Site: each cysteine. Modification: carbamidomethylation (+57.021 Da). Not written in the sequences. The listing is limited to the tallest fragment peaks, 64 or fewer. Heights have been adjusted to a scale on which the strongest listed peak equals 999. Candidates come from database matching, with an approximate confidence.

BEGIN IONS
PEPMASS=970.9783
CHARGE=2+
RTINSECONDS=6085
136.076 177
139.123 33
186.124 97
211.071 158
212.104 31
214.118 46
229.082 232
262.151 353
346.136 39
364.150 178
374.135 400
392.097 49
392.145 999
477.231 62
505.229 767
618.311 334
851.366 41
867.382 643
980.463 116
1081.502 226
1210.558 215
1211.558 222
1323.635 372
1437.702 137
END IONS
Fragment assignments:
136.076	Y immonium
211.071	b2-H2O
229.082	b2
262.151	y2
364.150	a3
374.135	b3-H2O
392.145	b3
477.231	a4
505.229	b4
618.311	b5
867.382	y7
980.463	y8
1210.558	y10
1211.558	y10 13C
1323.635	y11
Plausible peptides:
1) [+26.0157]-DSYLILETLPTEYDSR - 0.90
Error: +0.3 ppm; Intensity explained: 88%; Backbone bonds with an ion: 8 of 15; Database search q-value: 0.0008; Source protein: 26S proteasome regulatory subunit 6A (PSMC3, P17980); Location: 156-171; Observed mass: 1939.942 Da

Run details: Sample from Homo sapiens. Conditions of this sample: strain: HCT116; material: cells; genotype: PSMD6-EGFP-3xFLAG knock-in (homozygous); treatment: formaldehyde cross-linking 0.2%; extract: anti-FLAG pull-down, FLAG peptide elution. The peptides come from proteins digested with trypsin. Instrument used: Q Exactive. Fragmentation used: HCD.